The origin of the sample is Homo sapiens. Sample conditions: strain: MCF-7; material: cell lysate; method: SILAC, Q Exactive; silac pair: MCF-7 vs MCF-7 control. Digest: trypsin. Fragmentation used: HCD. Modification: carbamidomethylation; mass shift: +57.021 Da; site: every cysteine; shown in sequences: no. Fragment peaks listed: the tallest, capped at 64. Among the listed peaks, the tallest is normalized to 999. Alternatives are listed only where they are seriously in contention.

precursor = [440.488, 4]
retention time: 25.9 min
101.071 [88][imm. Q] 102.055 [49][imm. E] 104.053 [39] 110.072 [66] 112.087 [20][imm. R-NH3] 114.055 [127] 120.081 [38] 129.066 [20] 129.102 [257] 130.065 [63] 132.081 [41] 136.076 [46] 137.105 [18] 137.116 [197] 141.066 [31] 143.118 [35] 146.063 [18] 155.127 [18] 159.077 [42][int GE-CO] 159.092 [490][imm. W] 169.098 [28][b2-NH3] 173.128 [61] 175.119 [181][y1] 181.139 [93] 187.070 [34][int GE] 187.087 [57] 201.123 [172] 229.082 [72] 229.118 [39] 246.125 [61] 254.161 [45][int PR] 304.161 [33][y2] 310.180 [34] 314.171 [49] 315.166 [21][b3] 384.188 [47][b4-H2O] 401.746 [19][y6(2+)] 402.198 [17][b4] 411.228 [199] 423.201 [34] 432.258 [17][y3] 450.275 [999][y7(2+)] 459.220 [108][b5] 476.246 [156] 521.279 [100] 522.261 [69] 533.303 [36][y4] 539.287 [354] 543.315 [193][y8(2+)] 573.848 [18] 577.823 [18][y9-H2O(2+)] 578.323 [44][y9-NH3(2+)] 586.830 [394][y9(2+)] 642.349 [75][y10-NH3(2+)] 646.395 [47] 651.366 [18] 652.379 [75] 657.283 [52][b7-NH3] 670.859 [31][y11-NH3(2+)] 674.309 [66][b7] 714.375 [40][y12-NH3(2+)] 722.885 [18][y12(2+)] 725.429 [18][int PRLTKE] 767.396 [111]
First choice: KGESGQSWPRLTKER (prob. 99%)
Modified residues: none
Molecular formula: C75H123N25O24
Monoisotopic mass: 1757.9173 Da
Matched intensity: 53%
Protein match: Prostaglandin E synthase 3 (PTGES3, Q15185)
Residues: 79-93
Species: Homo sapiens
Measured neutral mass: 1757.923 Da
Stretches of unproven order: K1-E3, R10-L11